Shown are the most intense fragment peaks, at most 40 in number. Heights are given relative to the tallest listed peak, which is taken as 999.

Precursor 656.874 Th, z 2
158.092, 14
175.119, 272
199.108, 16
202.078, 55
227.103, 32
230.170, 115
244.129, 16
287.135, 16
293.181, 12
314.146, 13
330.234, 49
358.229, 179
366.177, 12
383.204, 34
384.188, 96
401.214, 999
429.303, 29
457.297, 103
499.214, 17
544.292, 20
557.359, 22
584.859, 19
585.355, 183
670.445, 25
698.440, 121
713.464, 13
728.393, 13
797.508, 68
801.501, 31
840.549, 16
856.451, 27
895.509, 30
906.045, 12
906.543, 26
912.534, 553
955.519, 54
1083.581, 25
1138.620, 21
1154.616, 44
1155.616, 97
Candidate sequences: {"(+229.16)-QVQIVDPER": "near certain"}
Mods: a TMT 6/10/11-plex tag on the N-terminus; Calculated monoisotopic mass: 1311.7350 Da; Matched intensity: 88%; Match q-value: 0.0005; Observed mass: 1311.733 Da
Labelled peaks:
y1-NH3	158.09
y1	175.12
int PE-CO	199.11
int PE	227.10
whole tag	230.17
y2-NH3	287.14
a1	330.23
b1	358.23
y3-H2O	383.20
y3-NH3	384.19
y3	401.21
a2	429.30
b2	457.30
y4-NH3	499.21
a3	557.36
b3	585.36
a4	670.45
b4	698.44
y6	728.39
b5	797.51
y7	856.45
b6-NH3	895.51
b6	912.53
y8	955.52
b8	1138.62

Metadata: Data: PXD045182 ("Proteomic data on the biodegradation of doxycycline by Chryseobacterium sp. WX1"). The sample was obtained from Chryseobacterium sp. P567. Conditions of this sample: strain: WX1; material: cells; time: 24 h; medium: doxycycline degradation medium. The protease used was trypsin. Fragmentation: HCD; instrument: Orbitrap Exploris 480.